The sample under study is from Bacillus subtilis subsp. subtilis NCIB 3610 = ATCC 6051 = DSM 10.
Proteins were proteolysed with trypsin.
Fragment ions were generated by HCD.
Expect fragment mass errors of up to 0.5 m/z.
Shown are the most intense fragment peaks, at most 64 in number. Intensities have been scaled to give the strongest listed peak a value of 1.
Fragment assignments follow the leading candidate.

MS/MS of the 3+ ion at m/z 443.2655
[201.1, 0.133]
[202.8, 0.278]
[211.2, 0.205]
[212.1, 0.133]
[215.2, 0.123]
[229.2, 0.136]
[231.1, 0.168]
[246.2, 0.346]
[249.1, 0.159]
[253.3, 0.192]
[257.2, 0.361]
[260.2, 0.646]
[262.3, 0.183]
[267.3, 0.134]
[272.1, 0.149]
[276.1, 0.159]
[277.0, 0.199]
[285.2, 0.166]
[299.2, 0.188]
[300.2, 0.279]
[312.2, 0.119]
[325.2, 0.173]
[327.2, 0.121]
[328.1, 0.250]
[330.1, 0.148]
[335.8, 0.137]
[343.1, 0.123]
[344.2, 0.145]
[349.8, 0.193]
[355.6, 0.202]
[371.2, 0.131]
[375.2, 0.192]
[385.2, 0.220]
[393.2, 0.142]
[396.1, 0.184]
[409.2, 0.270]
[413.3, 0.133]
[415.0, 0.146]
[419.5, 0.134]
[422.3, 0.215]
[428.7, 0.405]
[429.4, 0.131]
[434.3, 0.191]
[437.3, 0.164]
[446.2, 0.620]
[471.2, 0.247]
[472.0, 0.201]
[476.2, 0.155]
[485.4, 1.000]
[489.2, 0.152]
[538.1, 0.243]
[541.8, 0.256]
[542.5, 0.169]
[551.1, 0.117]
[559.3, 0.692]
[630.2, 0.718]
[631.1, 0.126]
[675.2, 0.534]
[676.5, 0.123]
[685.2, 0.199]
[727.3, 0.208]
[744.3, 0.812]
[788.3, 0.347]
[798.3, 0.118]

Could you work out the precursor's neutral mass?
Applying (m/z − 1.00728) × 3 yields 1326.775 Da.

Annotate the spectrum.
mz,ion
246.2,y2
257.2,a2
272.1,y5^2
276.1,b4^2
285.2,b2
349.8,b5^2
393.2,b6^2
422.3,b3
428.7,b7^2
485.4,b8^2
541.8,b9^2
551.1,b4
630.2,y6
631.1,y6 isotope

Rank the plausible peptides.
{"RKHEFSALLVK": "99%"}

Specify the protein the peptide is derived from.
1-pyrroline-5-carboxylate dehydrogenase 2 (putC, P94391), residues 111 to 121.

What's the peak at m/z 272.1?
m/z 272.1: y5^2, the last 5 residues (ALLVK), charge 2+.

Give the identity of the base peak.
mz=485.4; ion=b8^2; description=the first 8 residues (RKHEFSAL), charge 2+